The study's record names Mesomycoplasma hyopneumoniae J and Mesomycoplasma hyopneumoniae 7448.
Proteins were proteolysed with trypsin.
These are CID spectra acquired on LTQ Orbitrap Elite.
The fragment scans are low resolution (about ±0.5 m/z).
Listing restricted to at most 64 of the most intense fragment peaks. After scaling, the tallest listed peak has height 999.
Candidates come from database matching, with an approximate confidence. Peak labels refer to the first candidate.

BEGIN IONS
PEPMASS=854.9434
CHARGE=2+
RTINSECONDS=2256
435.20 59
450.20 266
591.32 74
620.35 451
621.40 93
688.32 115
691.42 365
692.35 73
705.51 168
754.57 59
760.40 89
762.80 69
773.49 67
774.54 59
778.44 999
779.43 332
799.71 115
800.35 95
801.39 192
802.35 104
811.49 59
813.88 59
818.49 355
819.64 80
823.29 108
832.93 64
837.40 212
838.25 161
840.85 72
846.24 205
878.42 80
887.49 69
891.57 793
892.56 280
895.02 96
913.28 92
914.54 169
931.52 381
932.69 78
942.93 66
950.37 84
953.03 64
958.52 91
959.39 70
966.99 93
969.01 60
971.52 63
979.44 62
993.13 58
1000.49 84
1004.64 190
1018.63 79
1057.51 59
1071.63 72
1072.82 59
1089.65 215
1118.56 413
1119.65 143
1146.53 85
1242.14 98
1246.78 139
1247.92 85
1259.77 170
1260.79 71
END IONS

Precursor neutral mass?
1707.872 Da, from (m/z − 1.00728) × 2.

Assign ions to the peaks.
435.20 a4, 450.20 y4, 591.32 b5, 620.35 y6, 621.40 y6 13C, 688.32 b6-NH3, 691.42 y7, 692.35 y7 13C, 705.51 b6 or y13++, 778.44 y8, 779.43 y8 13C, 801.39 b7-NH3, 802.35 b7-NH3 13C, 818.49 b7, 819.64 b7 13C, 846.24 precursor-H2O++, 891.57 y9, 892.56 y9 13C, 914.54 b8-NH3, 931.52 b8, 932.69 b8 13C, 1000.49 b9-H2O, 1004.64 y10, 1018.63 b9, 1071.63 b10-H2O, 1072.82 b10-H2O 13C, 1089.65 b10, 1118.56 y11, 1119.65 y11 13C, 1146.53 b11, 1246.78 y12, 1247.92 y12 13C, 1259.77 b12, 1260.79 b12 13C

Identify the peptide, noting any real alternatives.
{"LADYQNLLSAGISDTK": "99%"}

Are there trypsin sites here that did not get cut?
None present.

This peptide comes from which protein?
Putative adhesin like-protein P146 (MHJ_0663, Q4A925, Mesomycoplasma hyopneumoniae), residues 889 to 904.

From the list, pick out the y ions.
y4, y6, y7, y8, y9, y10, y11 and y12.

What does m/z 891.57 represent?
The peak at m/z 891.57 comes from y9, that is, the last 9 residues (LSAGISDTK), charge 1+.